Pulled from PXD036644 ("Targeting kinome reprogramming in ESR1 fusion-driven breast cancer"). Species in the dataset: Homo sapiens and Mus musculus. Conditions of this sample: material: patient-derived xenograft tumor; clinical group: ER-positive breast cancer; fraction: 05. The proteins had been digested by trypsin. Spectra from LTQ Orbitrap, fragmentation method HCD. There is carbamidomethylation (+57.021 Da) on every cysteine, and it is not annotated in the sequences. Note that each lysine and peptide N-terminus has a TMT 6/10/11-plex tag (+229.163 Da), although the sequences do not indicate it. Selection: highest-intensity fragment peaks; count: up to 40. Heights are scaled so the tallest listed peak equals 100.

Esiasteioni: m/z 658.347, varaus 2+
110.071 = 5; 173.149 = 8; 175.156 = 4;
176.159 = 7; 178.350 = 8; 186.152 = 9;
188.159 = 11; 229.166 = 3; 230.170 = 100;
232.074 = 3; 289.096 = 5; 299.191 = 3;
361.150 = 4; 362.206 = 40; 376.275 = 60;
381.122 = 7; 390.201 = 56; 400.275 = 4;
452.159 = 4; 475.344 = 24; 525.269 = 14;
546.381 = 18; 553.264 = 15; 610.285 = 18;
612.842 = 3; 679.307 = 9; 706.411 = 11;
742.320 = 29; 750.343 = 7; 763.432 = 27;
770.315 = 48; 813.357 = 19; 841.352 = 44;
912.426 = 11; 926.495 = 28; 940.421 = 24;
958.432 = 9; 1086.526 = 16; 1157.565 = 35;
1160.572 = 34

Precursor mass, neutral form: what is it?
Subtract 1.00728 from the m/z and multiply the result by 2: 1314.679 Da.

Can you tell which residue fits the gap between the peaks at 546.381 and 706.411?
It works out to 160.030, which fits cysteine (C) with carbamidomethylation (residue mass 160.031).

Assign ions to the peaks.
- 376.275: y1 +K
- 475.344: y2 +V
- 546.381: y3 +A
- 706.411: y4 +C
- 763.432: y5 +G
- 926.495: y6 +Y
- 390.201: b1 +C
- 553.264: b2 +Y
- 610.285: b3 +G
- 770.315: b4 +C
- 841.352: b5 +A
- 940.421: b6 +V
- 362.206: a1
- 525.269: a2
- 742.320: a4
- 813.357: a5
- 912.426: a6
- 232.074: CA internal
- 289.096: GCA internal
- 381.122: YGC internal
- 452.159: YGCA internal
- 230.170: cleaved tag

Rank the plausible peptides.
CYGCAVK 0.99

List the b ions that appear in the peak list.
b1, b2, b3, b4, b5 and b6.

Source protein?
Abscission/NoCut checkpoint regulator (ZFYVE19, Q96K21, Homo sapiens), residues 80 to 86; number of other genes with the same peptide: 1.

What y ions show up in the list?
y1, y2, y3, y4, y5 and y6.